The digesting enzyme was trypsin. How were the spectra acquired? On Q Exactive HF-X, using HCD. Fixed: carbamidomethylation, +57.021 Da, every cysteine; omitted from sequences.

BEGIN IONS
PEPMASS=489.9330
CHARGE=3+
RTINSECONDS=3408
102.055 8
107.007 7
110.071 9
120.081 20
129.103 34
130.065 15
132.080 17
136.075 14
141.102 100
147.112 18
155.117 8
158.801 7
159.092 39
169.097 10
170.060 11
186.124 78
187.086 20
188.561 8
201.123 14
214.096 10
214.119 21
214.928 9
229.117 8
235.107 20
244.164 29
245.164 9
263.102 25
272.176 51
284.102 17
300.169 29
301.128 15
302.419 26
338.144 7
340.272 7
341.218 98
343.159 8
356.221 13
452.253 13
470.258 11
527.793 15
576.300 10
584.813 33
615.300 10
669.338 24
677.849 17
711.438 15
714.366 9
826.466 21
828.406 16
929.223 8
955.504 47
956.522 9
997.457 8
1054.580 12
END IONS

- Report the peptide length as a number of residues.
  Residue count: 12.

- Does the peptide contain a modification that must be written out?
  No, none.

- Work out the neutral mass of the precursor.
  By the relation M = (m/z − 1.00728) × 3, M is 1466.777 Da.

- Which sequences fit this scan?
  LWNVEDLKEPPK (secure)

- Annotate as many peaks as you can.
  341.218 is y_3, 186.124 is NV-CO internal, 272.176 is a_2, 955.504 is y_8, 159.092 is W immonium, 129.103 is y_1-H2O, 584.813 is y_10++, 300.169 is b_2, 244.164 is y_2, 669.338 is y_11-NH3++, 214.119 is NV internal, 826.466 is y_7, 147.112 is y_1, 677.849 is y_11++, 301.128 is WN internal, 711.438 is y_6, 527.793 is y_9++, 201.123 is VE-CO internal, 452.253 is y_4-H2O, 356.221 is y_6++, 1054.580 is y_9, 470.258 is y_4, 576.300 is y_10-NH3++, 102.055 is E immonium, 229.117 is VE internal, 343.159 is NVE internal

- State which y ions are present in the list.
  y1, y2, y3, y4, y6, y7, y8, y9, y10 and y11.

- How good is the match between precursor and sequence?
  The deviation from the calculated m/z of 489.9329 is +0.2 ppm.

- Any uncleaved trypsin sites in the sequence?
  Yes, 1; the enzyme did not cut after K8.